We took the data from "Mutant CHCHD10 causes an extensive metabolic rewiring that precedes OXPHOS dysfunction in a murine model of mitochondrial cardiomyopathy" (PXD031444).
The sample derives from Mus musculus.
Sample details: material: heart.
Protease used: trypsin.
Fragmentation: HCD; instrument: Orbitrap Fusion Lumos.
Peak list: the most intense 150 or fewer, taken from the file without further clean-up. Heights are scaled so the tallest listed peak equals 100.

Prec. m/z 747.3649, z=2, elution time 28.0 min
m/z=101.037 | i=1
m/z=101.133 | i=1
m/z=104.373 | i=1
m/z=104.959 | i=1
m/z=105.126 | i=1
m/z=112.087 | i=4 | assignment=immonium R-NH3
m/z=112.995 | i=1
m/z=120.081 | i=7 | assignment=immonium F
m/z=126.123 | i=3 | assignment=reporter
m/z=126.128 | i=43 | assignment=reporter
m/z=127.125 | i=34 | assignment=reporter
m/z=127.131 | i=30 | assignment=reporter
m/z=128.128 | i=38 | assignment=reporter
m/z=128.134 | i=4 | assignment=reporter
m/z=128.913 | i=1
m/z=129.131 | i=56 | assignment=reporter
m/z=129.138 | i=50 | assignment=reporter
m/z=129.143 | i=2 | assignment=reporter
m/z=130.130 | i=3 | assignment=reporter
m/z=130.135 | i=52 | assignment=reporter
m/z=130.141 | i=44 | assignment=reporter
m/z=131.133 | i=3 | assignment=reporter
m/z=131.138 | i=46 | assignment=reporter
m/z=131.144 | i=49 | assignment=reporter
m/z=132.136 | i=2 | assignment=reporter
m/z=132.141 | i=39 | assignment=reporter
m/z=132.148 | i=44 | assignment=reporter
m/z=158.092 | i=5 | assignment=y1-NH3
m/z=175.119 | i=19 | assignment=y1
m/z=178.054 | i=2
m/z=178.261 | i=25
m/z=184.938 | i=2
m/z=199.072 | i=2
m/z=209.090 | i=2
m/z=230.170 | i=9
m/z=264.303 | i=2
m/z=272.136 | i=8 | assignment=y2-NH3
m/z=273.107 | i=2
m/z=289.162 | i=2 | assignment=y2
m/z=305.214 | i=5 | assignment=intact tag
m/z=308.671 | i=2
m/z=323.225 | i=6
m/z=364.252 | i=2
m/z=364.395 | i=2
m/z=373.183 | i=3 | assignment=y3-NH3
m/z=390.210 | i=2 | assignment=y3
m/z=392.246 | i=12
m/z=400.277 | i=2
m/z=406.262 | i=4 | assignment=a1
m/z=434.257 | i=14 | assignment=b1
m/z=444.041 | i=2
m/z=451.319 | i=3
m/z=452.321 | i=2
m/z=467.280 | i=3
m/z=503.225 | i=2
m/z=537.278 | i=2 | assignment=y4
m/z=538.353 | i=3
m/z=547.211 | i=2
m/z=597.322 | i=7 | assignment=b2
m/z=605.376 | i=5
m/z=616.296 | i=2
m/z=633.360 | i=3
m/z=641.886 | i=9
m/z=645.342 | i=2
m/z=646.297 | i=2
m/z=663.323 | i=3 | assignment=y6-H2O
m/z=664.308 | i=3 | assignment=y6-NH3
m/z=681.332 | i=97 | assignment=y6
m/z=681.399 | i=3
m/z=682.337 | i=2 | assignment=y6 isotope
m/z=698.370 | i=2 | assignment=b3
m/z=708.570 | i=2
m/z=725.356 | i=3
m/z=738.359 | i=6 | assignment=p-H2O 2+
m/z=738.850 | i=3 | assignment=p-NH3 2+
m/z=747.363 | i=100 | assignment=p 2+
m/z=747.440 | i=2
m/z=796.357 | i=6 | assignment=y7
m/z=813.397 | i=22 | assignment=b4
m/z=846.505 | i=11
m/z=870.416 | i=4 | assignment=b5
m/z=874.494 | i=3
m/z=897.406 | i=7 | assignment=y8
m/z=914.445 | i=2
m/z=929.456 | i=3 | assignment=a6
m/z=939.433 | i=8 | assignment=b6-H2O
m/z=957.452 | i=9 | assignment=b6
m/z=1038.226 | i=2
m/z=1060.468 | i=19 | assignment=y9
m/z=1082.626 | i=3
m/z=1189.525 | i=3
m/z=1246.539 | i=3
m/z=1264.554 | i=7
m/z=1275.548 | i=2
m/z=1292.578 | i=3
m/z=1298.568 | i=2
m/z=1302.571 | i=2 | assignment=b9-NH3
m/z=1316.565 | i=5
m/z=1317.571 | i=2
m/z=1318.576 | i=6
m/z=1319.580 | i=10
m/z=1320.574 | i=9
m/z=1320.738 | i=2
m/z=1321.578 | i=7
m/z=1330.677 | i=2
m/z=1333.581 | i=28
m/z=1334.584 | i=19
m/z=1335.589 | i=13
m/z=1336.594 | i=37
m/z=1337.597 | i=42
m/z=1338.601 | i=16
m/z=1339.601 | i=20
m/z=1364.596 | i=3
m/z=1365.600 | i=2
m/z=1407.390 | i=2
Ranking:
- [TMTpro]-EYTDGSFTNR 99%
Formula: C58[13C]7H97N15[15N]2O23; Calculated monoisotopic mass: 1492.7119 Da; Share of listed intensity explained: 70%; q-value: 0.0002; Protein: Ceruloplasmin (Cp, Q61147); Residues: 426-435; Protein's organism: Mus musculus; Residues whose order the peaks leave open: none